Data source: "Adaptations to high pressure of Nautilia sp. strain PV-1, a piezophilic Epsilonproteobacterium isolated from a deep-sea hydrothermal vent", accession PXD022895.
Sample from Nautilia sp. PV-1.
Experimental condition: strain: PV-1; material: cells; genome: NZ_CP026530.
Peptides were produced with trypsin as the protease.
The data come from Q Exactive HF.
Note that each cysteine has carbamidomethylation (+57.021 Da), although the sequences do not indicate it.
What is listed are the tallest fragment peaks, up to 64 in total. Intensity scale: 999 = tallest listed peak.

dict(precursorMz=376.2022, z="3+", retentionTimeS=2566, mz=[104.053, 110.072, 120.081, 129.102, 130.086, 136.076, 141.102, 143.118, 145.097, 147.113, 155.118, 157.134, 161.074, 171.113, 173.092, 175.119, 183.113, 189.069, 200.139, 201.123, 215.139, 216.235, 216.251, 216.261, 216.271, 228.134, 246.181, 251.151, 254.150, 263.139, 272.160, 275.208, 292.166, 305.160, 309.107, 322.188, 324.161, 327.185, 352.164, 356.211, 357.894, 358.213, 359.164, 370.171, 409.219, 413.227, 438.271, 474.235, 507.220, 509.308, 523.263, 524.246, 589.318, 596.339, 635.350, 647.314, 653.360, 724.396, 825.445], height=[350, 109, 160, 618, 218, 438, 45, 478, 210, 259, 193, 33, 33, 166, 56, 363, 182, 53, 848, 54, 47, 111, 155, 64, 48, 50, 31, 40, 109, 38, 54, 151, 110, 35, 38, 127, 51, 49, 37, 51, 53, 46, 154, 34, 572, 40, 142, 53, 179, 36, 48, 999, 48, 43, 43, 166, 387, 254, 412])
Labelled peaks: 147.113 -> y1; 275.208 -> y2; 438.271 -> y3; 509.308 -> y4; 596.339 -> y5; 653.360 -> y6; 327.185 -> y6(2+); 724.396 -> y7; 825.445 -> y8; 413.227 -> y8(2+); 189.069 -> b2; 474.235 -> b5; 129.102 -> y1-18; 130.086 -> y1-17; 635.350 -> y6-18; 161.074 -> a2; 254.150 -> internal GIT-18; 272.160 -> internal GIT; 104.053 -> immonium M; 136.076 -> immonium Y
Proposed peptide: MGITAGSAYKK (prob. 99%)
Modified residues: none
Calculated monoisotopic mass: 1125.5852 Da
Mass error: -0.4 ppm
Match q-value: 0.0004